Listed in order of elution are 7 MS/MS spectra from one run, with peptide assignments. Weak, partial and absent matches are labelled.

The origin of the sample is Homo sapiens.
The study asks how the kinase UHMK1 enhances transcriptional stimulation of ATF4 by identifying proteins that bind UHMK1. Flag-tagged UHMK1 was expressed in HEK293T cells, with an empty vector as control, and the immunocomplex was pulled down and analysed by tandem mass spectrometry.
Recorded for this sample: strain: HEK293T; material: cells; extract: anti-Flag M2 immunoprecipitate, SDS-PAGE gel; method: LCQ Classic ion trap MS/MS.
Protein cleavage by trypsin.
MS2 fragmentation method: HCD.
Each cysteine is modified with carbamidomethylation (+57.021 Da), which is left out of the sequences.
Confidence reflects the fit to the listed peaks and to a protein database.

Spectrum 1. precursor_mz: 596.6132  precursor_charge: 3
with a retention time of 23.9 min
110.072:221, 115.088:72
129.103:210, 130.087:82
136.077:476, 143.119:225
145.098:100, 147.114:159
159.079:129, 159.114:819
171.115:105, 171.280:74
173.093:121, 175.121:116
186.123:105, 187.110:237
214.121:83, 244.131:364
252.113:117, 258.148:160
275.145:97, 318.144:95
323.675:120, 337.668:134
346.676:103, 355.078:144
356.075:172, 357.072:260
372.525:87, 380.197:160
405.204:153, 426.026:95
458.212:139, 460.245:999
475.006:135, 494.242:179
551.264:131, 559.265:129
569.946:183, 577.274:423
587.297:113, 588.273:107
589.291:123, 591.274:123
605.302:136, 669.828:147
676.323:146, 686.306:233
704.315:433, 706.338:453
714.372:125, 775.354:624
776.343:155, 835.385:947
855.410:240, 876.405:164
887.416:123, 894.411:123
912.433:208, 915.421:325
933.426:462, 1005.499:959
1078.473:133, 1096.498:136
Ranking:
* ELHNTPYGTAS(fo)EPSEK - good
Modifications: formylation on S11 | Theoretical neutral mass: 1786.8010 Da | Precursor error: +9.4 ppm | Explained intensity: 49% | Protein match: BTB/POZ domain-containing protein KCTD5 (KCTD5, Q9NXV2) | Order not fixed by the main ion series: E1-H3, T5-P6, P13-E15
Matched peaks:
110.072: immonium H
129.103: y1-H2O+
130.087: y1-NH3+
136.077: immonium Y
147.114: y1+
159.079: GT internal
173.093: y3-H2O++
252.113: HN internal
258.148: y2-H2O+
337.668: b6-H2O++
346.676: b6++
380.197: b3+
458.212: y9-H2O++
460.245: y4+
494.242: b4+
577.274: b5-H2O+
588.273: y11-H2O++
589.291: y5+
591.274: b11-H2O++
686.306: y6-H2O+
704.315: y6+
775.354: y7+
855.410: b7+
876.405: y8+
912.433: b8+
915.421: y9-H2O+
933.426: y9+
1078.473: y10-H2O+
1096.498: y10+

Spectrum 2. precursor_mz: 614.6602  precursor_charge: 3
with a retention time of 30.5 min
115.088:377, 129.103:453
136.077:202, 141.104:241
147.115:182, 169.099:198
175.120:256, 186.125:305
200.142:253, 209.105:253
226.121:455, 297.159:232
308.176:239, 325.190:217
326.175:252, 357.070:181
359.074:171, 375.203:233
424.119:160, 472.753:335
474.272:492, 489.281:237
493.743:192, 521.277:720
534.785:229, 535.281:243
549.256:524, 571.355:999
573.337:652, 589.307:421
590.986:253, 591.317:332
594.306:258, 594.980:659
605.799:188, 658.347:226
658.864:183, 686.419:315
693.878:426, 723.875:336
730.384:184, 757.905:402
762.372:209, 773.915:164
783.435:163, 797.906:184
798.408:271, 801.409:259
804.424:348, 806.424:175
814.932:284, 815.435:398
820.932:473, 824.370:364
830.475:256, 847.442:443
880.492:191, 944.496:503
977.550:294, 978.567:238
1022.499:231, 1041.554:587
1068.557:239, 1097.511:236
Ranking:
* APQVYT(fo)IPPPKEQM(ox)AK - tentative
Matched peaks:
129.103: y1-H2O+
136.077: immonium Y
141.104: a2+
147.115: y1+
169.099: b2+
200.142: y2-H2O+
297.159: b3+
325.190: PQV internal
472.753: y8++
489.281: y9-CH4SO++
521.277: y9++
723.875: y12++
730.384: b13-H2O++
801.409: b7+
847.442: y7+
880.492: y8-CH4SO+
944.496: y8+
977.550: y9-CH4SO+
1041.554: y9+

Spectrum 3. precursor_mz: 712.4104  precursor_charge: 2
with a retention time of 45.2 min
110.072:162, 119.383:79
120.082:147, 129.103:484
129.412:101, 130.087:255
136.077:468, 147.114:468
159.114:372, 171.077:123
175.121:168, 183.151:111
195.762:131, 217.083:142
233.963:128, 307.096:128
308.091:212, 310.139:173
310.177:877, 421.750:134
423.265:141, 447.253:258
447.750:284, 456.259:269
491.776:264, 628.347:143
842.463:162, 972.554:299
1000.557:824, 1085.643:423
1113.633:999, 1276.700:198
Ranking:
* KLEPFQKELYK as its M+1 isotope - speculative
Matched peaks:
120.082: immonium F
129.103: y1-H2O+
130.087: y1-NH3+
136.077: immonium Y
147.114: y1+
310.177: y2+
423.265: y3+
491.776: b8-H2O++
972.554: a8+
1000.557: b8+
1085.643: a9+
1113.633: b9+
1276.700: b10+

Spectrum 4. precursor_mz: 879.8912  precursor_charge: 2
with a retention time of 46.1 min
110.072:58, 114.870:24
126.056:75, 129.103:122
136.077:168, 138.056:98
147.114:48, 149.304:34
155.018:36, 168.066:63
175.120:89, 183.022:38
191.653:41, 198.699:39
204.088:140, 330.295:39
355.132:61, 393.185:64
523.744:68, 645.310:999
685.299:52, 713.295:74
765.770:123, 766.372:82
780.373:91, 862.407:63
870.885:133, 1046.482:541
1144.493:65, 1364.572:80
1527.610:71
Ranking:
* (fo)-YYDSRPGGYGYGYGR - speculative
Matched peaks:
136.077: immonium Y
175.120: y1+
355.132: b2+
523.744: y10++
645.310: y12++
685.299: a5+
713.295: b5+
870.885: precursor-H2O++
1046.482: y10+
1144.493: b10+
1364.572: b12+
1527.610: b13+

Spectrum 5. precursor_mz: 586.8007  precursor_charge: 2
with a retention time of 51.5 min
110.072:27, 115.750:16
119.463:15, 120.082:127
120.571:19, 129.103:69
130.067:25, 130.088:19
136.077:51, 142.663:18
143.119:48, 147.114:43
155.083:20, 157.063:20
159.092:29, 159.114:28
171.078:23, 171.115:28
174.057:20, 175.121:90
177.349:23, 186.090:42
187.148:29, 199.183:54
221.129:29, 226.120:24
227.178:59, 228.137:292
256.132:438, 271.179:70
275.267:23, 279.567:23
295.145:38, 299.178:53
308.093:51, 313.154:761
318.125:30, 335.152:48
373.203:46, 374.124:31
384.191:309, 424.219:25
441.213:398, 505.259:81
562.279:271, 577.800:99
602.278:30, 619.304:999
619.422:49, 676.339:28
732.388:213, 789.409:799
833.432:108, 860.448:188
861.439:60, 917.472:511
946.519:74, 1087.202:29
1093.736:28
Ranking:
* (fo)-GGIGAGLGGGLCR - good
Modifications: formylation on the N-terminus | Theoretical neutral mass: 1171.5768 Da | Precursor error: +8.6 ppm | Explained intensity: 79% | Protein match: BTB/POZ domain-containing protein KCTD5 (KCTD5, Q9NXV2) | Order not fixed by the main ion series: G1-I3, G10-L11
Matched peaks:
143.119: GI-CO internal
171.115: GI internal
175.121: y1+
186.090: GAG internal
228.137: a3+
256.132: b3+
295.145: b4-H2O+
313.154: b4+
318.125: y2-NH3+
335.152: y2+
384.191: b5+
441.213: b6+
505.259: y4+
562.279: y5+
577.800: precursor-H2O++
602.278: y6-NH3+
619.304: y6+
732.388: y7+
789.409: y8+
860.448: y9+
917.472: y10+

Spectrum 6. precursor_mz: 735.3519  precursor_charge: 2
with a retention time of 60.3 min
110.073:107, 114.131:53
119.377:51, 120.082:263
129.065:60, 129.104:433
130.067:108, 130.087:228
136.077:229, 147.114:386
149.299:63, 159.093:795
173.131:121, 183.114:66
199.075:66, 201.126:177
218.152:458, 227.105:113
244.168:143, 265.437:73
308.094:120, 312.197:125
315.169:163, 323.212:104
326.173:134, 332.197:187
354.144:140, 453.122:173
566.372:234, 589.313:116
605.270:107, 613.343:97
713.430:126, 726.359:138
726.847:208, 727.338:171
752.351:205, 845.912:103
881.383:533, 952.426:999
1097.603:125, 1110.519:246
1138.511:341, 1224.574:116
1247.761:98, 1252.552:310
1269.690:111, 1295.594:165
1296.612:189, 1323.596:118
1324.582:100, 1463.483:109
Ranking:
* (fo)-GREFSFEAWNAK - fair
* GREFS(fo)FEAWNAK - speculative
Matched peaks for the first candidate:
120.082: immonium F
129.104: y1-H2O+
130.087: y1-NH3+
147.114: y1+
159.093: immonium W
201.126: y2-NH3+
218.152: y2+
315.169: y3-NH3+
332.197: y3+
354.144: b3-NH3+
589.313: y5+
605.270: b5+
726.359: precursor-H2O++
726.847: precursor-NH3++
752.351: b6+
881.383: b7+
952.426: b8+
1110.519: a9+
1138.511: b9+
1252.552: b10+
1295.594: a11+
1323.596: b11+

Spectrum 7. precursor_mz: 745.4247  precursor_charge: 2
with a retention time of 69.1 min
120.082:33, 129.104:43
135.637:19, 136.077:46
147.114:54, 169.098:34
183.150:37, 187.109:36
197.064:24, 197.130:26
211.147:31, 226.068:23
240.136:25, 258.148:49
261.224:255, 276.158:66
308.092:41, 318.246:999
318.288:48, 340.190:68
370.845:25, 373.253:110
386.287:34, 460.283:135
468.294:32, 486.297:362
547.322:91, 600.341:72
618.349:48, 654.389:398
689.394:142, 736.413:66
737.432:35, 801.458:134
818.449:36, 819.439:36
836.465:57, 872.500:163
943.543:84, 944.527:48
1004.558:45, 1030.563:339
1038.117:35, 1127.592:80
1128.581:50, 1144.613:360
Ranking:
* KEPLFGISTGNLIT - good
Modifications: none | Theoretical neutral mass: 1488.8188 Da | Precursor error: +10.8 ppm | Explained intensity: 33% | Protein match: Carbamoyl-phosphate synthase [ammonia], mitochondrial (CPS1, P31327) | Termini: one end was not made by the enzyme | Order not fixed by the main ion series: K1-E2, P3-L4, F5-S8, T9-G10, L12-T14
Matched peaks:
120.082: immonium F
240.136: b2-H2O+
258.148: b2+
340.190: EPL internal
460.283: y4+
468.294: b4+
600.341: y6-H2O+
618.349: y6+
736.413: precursor-H2O++
801.458: y8-NH3+
872.500: b8+
1004.558: y10-H2O+
1030.563: b10+
1127.592: b11-NH3+
1144.613: b11+